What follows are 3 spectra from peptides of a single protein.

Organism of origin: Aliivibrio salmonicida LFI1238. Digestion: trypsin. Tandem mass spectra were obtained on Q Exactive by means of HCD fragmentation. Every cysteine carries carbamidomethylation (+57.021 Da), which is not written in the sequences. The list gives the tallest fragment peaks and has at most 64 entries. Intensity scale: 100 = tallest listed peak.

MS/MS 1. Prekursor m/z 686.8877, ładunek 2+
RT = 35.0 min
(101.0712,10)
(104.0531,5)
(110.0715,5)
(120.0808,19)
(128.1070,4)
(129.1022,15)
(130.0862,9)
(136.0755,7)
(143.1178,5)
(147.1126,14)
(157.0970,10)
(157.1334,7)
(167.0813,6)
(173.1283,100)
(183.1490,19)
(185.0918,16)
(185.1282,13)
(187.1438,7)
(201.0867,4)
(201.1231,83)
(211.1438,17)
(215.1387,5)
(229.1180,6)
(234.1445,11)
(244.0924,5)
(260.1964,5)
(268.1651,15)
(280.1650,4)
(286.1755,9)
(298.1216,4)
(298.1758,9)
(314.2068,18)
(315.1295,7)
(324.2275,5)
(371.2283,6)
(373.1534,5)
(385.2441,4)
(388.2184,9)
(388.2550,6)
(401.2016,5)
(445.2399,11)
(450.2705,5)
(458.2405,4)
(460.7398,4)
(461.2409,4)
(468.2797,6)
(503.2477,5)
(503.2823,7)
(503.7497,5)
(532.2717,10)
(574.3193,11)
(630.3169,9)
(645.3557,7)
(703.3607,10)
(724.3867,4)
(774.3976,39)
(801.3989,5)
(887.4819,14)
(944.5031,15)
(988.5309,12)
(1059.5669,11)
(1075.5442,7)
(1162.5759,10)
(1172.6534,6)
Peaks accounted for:
147.11,y(1) +K
260.20,y(2) +I
388.26,y(3) +Q
503.28,y(4) +D
574.32,y(5) +A
703.36,y(6) +E
774.40,y(7) +A
887.48,y(8) +L
988.53,y(9) +T
1059.57,y(10) +A
1172.65,y(11) +I
201.12,b(2) +TV
314.21,b(3) +I
385.24,b(4) +A
129.10,y(1)-H2O
130.09,y(1)-NH3
371.23,y(3)-NH3
468.28,b(5)-H2O
173.13,a(2)
157.13,int IA-CO
185.13,int IA
187.14,int TL-CO
201.09,int AE
215.14,int TL
244.09,int DQ
268.17,int IAT-H2O
286.18,int IAT
315.13,int ADQ
101.07,immonium Q
Rank 1: TVIATLAEADQIK
Reliability: near certain, 99%
Close rivals: none
Likely also present: LPSMGIELSGPGSK/2 at m/z 686.86, with b(2) 211.14, y(2) 234.14, b(3) 298.18, y(4) 388.22, y(5) 445.24, y(6) 532.27, y(7) 645.36, y(10) 944.50, y(11) 1075.54, y(12) 1162.58

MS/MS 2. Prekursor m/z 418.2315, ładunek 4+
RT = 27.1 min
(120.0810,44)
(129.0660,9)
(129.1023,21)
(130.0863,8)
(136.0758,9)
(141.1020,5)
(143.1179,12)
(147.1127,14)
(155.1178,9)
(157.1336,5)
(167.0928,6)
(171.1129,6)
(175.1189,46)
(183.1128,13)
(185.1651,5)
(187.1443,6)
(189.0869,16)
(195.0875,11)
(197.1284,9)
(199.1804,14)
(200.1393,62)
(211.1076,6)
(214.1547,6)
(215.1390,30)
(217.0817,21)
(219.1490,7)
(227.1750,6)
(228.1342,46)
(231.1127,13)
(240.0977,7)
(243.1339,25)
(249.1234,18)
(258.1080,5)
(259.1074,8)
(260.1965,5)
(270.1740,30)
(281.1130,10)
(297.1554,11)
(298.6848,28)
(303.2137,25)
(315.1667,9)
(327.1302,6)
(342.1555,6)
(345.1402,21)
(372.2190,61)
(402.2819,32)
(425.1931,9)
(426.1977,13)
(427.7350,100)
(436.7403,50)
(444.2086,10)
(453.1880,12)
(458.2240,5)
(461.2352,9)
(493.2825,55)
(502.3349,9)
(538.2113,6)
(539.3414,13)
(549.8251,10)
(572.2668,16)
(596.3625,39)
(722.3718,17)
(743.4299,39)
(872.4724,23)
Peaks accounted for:
175.12,y(1) +R
303.21,y(2) +K
402.28,y(3) +V
539.34,y(4) +H
270.17,y(4)++
596.36,y(5) +G
298.68,y(5)++
743.43,y(6) +F
372.22,y(6)++
872.47,y(7) +E
436.74,y(7)++
493.28,y(8)++ +I
549.83,y(9)++ +I
228.13,b(2) +NL
315.17,b(3) +S
444.21,b(4) +E
572.27,b(5) +Q
427.74,y(7)-H2O++
211.11,b(2)-NH3
297.16,b(3)-H2O
426.20,b(4)-H2O
200.14,a(2)
167.09,int GH-CO
189.09,int SE-CO
195.09,int GH
199.18,int II-CO
215.14,int IE-CO
217.08,int SE
227.18,int II
240.10,int EQ-H2O
243.13,int IE
258.11,int EQ
327.13,int SEQ-H2O
342.16,int FGH
345.14,int SEQ
458.22,int LSEQ
120.08,immonium F
Rank 1: NLSEQIIEFGHVKR
Reliability: near certain, 99%
Close rivals: none

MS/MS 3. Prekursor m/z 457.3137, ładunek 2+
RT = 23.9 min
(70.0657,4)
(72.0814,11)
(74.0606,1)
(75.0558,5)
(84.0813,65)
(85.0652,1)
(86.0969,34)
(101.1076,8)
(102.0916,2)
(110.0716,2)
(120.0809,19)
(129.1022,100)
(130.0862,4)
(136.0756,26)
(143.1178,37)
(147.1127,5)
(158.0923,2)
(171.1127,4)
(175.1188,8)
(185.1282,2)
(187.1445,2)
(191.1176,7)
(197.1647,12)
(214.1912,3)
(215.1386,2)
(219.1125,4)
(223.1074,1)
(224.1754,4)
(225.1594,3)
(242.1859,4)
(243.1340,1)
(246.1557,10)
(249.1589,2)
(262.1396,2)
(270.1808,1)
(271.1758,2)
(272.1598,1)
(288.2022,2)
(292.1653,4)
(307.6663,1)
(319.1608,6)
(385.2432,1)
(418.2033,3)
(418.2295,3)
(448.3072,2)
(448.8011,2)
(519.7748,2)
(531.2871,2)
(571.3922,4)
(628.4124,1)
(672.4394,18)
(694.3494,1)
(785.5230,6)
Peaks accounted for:
175.12,y(1) +R
288.20,y(2) +I
571.39,y(5) +LGL
672.44,y(6) +T
785.52,y(7) +I
242.19,b(2) +KI
158.09,y(1)-NH3
271.18,y(2)-NH3
224.18,b(2)-H2O
225.16,b(2)-NH3
101.11,a(1)
214.19,a(2)
448.31,precursor-H2O++
448.80,precursor-NH3++
272.16,int TLG
385.24,int ITLG
74.06,immonium T
84.08,immonium K-NH3
86.10,immonium L/I
Rank 1: KITLGLIR
Reliability: near certain, 99%
Close rivals: none

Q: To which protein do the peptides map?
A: peptidase Do (VSAL_I2667, B6ELY8).

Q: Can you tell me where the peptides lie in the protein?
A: NLSEQIIEFGHVKR (253-266), KITLGLIR (340-347), TVIATLAEADQIK (353-365).

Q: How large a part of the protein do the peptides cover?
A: 35 of 455 amino acid residues (8%).